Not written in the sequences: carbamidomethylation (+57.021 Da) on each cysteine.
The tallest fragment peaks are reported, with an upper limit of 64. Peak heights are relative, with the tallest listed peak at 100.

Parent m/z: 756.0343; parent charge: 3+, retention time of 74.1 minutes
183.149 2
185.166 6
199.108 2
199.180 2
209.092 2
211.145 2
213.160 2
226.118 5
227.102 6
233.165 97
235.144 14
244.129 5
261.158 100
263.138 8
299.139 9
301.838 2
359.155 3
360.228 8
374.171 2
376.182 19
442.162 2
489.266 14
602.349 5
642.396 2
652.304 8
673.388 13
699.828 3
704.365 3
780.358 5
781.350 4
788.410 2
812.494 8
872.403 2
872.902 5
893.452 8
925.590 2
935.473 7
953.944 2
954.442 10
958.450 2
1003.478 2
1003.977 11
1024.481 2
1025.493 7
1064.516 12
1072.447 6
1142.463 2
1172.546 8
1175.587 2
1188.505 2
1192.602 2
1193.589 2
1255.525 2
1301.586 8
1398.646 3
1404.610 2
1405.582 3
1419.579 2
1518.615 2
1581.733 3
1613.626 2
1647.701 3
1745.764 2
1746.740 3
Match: FLVYYDGSEKEFDALIDNK, secure, 99%
Theoretical neutral mass: 2265.0841 Da
Error: -1.3 ppm
Intensity explained: 67%
Backbone bonds with an ion: 12 of 18
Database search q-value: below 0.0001
From protein: FAD-binding PCMH-type domain-containing protein (SMACR_09130, A0A8S8ZHL6)
Precursor neutral mass: 2265.081 Da
Residues the ladder does not order: F1-L2, Y5-E9, N18-K19
Peak assignments:
mz,ion
185.166,internal-LV-28
213.160,internal-LV
233.165,a2
235.144,internal-VY-28
244.129,y2-17
261.158,b2
263.138,internal-VY
359.155,y3-17
360.228,b3
376.182,y3
442.162,internal-YYD
489.266,y4
602.349,y5
673.388,y6
788.410,y7
872.403,y15^2
935.473,y8
953.944,y16^2
1003.478,b17^2
1064.516,y9
1175.587,y10-17
1192.602,y10
1647.701,b14-17

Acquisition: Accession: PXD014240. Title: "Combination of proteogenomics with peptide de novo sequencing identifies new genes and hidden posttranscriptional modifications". Taxon: Sordaria macrospora. Recorded for this sample: strain: R19027 (wild type); genotype: wild type; genome: PRJNA391581; material: mycelium; time: 7 days; medium: BMM liquid medium; method: trypsin digestion, pH 8. Enzymatic digestion was performed using trypsin.